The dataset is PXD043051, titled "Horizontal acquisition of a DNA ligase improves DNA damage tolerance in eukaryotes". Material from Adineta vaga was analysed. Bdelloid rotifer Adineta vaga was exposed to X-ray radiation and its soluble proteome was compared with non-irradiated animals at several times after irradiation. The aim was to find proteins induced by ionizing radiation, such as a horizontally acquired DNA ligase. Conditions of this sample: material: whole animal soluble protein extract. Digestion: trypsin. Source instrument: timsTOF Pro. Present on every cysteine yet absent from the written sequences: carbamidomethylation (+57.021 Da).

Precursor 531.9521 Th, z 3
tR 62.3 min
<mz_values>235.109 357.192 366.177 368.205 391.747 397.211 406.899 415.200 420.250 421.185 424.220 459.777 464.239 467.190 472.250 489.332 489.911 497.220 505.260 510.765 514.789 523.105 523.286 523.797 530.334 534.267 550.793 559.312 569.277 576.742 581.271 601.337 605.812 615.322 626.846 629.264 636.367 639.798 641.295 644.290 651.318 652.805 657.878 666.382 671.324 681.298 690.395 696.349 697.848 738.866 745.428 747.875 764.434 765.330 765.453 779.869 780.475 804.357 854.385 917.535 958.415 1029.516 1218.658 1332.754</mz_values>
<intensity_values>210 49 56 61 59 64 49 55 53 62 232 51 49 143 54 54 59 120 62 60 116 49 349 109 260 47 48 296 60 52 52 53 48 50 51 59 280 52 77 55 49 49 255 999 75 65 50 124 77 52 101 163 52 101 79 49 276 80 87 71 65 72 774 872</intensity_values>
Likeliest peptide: DFLTAEHLHELLR
Confidence in the match: 99%
Mods: none
Chemical formula: C72H112N20O21
Calculated monoisotopic mass: 1592.8311 Da
Precursor error: +2.1 ppm
Intensity explained: 41%
Bonds covered: 8 of 12
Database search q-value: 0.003
Neutral mass: 1592.834 Da
Residues the ladder does not order: D1-F2, E10-R13
Peak labels:
m/z 235.11: a2
m/z 464.24: b8^2
m/z 514.79: y8-H2O^2
m/z 523.80: y8^2
m/z 530.33: y4
m/z 550.79: y9-NH3^2
m/z 559.31: y9^2
m/z 657.88: y11-NH3^2
m/z 666.38: y11^2
m/z 780.48: y6
m/z 917.54: y7
m/z 1218.66: y10